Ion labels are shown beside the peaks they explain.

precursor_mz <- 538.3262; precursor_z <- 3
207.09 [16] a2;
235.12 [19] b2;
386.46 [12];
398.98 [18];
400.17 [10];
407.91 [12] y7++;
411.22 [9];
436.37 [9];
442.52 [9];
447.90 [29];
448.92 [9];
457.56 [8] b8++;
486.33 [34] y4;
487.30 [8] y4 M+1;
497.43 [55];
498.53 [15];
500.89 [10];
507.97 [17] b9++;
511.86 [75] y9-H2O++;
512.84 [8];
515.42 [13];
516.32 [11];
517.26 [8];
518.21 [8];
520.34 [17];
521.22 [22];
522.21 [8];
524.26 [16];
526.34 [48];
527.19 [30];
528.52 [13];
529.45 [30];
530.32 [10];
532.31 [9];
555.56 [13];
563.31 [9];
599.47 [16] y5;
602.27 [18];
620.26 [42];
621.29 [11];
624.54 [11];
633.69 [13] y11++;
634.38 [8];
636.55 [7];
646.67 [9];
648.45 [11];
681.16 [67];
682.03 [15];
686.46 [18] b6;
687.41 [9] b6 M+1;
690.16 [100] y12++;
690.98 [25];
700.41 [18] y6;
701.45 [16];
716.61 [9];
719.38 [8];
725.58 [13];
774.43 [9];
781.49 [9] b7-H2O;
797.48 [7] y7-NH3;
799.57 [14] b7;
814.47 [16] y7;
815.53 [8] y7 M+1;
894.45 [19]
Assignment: YALKPIINTLPLEK 99%
Mods: none; Monoisotopic mass: 1611.9600 Da; Error: -2.0 ppm; Share of listed intensity explained: 36%; Bonds covered: 7 of 13; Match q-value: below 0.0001; Neutral mass: 1611.957 Da; Residues whose order the peaks leave open: Y1-A2, K4-I6, P11-K14

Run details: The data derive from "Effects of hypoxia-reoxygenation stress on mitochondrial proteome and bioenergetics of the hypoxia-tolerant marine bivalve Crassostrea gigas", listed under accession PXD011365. Origin (species): Magallana gigas. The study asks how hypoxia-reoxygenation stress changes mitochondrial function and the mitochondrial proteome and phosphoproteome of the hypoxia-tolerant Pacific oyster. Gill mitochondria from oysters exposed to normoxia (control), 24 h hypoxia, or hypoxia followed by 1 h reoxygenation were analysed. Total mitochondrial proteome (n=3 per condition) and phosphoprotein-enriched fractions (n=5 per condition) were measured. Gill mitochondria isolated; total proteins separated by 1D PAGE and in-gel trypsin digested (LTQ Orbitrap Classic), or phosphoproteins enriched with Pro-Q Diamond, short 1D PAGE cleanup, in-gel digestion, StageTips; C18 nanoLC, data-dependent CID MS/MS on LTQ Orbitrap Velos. The sample: material: gill mitochondria; extract: phosphoprotein-enriched mitochondrial proteins. Enzymatic digestion was performed using trypsin. Fragments were measured at unit resolution, so match them within 0.5 m/z.